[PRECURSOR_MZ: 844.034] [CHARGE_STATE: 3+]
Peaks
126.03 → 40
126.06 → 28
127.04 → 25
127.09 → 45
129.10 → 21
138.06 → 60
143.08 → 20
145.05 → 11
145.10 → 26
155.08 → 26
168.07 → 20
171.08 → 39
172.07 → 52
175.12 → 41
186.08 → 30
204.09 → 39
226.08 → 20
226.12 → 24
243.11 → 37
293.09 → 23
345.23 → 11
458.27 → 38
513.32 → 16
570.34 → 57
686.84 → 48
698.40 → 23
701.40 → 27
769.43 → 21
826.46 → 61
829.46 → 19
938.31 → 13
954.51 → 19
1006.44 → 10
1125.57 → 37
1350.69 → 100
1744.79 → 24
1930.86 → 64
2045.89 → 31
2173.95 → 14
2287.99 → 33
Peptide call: NGANGADGEAGEDGPAGNQGAQGPAGLR + a sodium ion in place of a proton (+21.982 Da) (site open) 90%
Peaks accounted for:
y1 +R: 175.12
y3 +GL: 345.23
y5 +PA: 513.32
y6 +G: 570.34
y7 +Q: 698.40
y8 +A: 769.43
y9 +G: 826.46
y10 +Q: 954.51
y12 +GN: 1125.57
y15 +GPA: 1350.69
y19: 1744.79
y21 +GE: 1930.86
y22 +D: 2045.89
y24 +GA: 2173.95
y25 +N: 2287.99
b2 +NG: 172.07
b3 +A: 243.11
b3-NH3: 226.08
GP-CO internal: 127.09
GP internal: 155.08
GPA internal: 226.12

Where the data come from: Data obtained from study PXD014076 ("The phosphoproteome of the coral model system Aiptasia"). The sample was obtained from Exaiptasia diaphana. Sample details: material: whole anemones; extract: TiO2 phosphopeptide enrichment after high pH fractionation. Proteins were digested with trypsin. Processing: isotope clusters collapsed and converted to charge 1; other peaks left as measured.